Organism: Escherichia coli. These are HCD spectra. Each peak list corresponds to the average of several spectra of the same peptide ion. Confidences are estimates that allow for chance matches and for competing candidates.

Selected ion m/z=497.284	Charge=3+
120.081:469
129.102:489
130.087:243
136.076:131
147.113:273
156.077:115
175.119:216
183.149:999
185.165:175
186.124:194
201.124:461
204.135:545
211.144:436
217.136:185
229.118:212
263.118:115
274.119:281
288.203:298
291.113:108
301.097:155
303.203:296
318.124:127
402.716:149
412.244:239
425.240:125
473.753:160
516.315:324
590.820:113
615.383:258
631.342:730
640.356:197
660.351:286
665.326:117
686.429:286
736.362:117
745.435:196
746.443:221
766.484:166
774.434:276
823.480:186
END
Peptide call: PLVDLEHAALQVGK 99%
Chemical formula: C67H112N18O20; Calculated mass: 1488.8300 Da; Share of listed intensity explained: 52%; Cleavages seen: 10 of 13; From protein: Sensor histidine kinase EnvZ (envZ, P0AEJ4); Organism: Escherichia coli
Labelled peaks: y1-H2O 129.102, y1-NH3 130.087, y1 147.113, a2 183.149, y2-H2O 186.124, int. DL-CO 201.124, y2 204.135, b2 211.144, int. DL 229.118, y3 303.203, b7 2+ 402.716, y8 2+ 412.244, b4 425.240, b9 2+ 473.753, y11 2+ 590.820, y6 615.383, y12 2+ 640.356, y8 823.480